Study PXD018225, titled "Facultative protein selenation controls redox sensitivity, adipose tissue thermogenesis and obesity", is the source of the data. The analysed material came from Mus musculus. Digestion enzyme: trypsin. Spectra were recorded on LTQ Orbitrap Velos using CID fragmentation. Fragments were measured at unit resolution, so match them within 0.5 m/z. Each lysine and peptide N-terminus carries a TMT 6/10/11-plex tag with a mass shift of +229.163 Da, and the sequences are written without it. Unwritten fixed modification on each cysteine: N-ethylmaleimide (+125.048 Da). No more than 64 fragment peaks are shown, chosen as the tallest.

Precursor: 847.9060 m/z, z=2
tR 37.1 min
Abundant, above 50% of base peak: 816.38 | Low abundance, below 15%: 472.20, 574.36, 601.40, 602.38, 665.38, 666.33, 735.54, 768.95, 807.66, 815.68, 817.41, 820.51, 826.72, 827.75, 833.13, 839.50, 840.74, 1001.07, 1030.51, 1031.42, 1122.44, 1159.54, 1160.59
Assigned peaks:
- 665.38: y5
- 1030.51: b6
- 1159.54: b7
Leading candidate: NTEICDELM[Oxidation]TR
Confidence: 90%
Alternatives: none
Precursor mass error: +7.1 ppm | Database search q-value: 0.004 | Organism: Mus musculus